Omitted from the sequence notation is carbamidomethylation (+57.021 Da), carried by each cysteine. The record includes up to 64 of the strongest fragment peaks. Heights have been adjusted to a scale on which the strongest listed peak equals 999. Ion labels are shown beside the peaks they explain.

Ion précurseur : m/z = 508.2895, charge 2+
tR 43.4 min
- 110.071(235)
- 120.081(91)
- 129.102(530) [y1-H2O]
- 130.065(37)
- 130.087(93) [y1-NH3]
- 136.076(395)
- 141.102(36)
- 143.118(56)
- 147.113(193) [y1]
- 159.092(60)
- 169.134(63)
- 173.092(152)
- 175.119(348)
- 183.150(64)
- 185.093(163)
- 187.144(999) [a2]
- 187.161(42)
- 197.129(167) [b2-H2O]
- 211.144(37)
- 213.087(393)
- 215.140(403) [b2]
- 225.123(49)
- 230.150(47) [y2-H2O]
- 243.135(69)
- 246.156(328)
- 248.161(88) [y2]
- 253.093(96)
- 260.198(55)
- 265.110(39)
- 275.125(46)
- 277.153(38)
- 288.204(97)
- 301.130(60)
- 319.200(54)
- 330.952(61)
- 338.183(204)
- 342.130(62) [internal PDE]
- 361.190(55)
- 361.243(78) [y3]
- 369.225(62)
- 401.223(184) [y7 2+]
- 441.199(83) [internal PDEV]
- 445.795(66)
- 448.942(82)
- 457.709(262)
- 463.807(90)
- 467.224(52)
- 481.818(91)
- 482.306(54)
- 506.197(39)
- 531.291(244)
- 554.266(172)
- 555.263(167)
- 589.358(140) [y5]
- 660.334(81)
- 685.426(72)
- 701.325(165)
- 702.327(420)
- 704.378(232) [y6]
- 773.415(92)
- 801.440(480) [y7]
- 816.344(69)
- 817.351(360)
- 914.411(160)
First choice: TLPDEVLTK (highly likely, 90%)
Modifications: none | Precursor mass error: +4.6 ppm | Share of listed intensity explained: 38% | Bond coverage: 6 of 8 | Residues whose order the peaks leave open: T1-L2, E5-V6

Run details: Organism(s): Homo sapiens. The spectra were recorded with HCD fragmentation.